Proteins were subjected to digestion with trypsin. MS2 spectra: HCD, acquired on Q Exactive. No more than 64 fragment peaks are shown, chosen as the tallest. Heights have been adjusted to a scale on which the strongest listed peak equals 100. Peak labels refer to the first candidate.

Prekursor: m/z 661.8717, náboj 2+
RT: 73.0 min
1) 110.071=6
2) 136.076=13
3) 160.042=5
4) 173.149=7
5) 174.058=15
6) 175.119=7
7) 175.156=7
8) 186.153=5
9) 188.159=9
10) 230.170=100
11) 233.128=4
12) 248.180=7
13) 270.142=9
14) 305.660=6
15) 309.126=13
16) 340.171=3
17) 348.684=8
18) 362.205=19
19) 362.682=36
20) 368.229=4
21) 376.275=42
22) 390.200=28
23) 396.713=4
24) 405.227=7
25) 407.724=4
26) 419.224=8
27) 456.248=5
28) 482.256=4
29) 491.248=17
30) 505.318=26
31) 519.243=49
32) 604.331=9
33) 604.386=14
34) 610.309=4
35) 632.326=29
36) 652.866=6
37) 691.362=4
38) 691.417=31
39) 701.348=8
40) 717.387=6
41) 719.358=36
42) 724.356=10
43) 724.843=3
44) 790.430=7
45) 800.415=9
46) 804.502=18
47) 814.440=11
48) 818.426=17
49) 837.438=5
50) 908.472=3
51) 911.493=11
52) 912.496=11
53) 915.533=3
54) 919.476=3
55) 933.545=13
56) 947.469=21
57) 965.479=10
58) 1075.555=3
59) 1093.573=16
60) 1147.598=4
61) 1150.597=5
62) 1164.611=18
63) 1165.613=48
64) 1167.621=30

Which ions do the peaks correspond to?
y1 +K[TMT6plex] 376.28, y2 +E 505.32, y3 +V 604.39, y4 +S 691.42, y5 +L 804.50, y6 +E 933.55, b1 +[TMT6plex]-C[Carbamidomethyl] 390.20, b2 +E 519.24, b3 +L 632.33, b4 +S 719.36, b5 +V 818.43, b6 +E 947.47, y6-H2O 915.53, b4-H2O 701.35, b5-H2O 800.42, a1 362.21, a2 491.25, a3 604.33, a4 691.36, a5 790.43, a6 919.48, parent-H2O^2 652.87, tag ion 230.17

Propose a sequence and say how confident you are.
[TMT6plex]-C[Carbamidomethyl]ELSVEK[TMT6plex] [firm, 99%]

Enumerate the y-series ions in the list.
y1, y2, y3, y4, y5 and y6.

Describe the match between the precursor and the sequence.
Calculated m/z: 661.8731; error: -2.2 ppm.

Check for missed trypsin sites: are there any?
None present.

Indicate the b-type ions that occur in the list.
b1, b2, b3, b4, b5 and b6.